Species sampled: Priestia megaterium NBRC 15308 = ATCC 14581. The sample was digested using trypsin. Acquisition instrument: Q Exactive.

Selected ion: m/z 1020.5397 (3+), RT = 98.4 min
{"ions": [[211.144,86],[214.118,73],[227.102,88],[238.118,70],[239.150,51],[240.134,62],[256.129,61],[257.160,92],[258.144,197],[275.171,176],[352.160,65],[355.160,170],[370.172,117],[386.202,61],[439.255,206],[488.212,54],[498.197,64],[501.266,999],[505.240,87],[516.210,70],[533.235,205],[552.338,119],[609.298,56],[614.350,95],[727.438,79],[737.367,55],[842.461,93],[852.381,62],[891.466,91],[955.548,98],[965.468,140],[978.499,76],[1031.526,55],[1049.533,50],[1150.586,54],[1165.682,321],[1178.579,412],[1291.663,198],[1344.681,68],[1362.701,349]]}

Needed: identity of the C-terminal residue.
Lysine, symbol K.

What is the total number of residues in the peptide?
The peptide has 29 residues.

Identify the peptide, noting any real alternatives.
NVLGLEGAHSAEIAPGTNYPIIDLLPEQK
Probability correct: 0.99

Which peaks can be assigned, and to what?
211.144 = int PI | 214.118 = b2 | 227.102 = int PE | 238.118 = int PGT-H2O | 256.129 = int PGT | 257.160 = y2-H2O | 258.144 = y2-NH3 | 275.171 = y2 | 355.160 = int PEQ | 370.172 = int PGTN | 386.202 = y3-H2O | 439.255 = int PIID | 501.266 = y4 | 533.235 = int PGTNY | 552.338 = int PIIDL | 614.350 = y5 | 727.438 = y6 | 842.461 = y7 | 891.466 = b9 | 955.548 = y8 | 978.499 = b10 | 1031.526 = b11-H2O | 1049.533 = b11 | 1150.586 = a12 | 1165.682 = y10 | 1178.579 = b12 | 1291.663 = b13 | 1344.681 = b14-H2O | 1362.701 = b14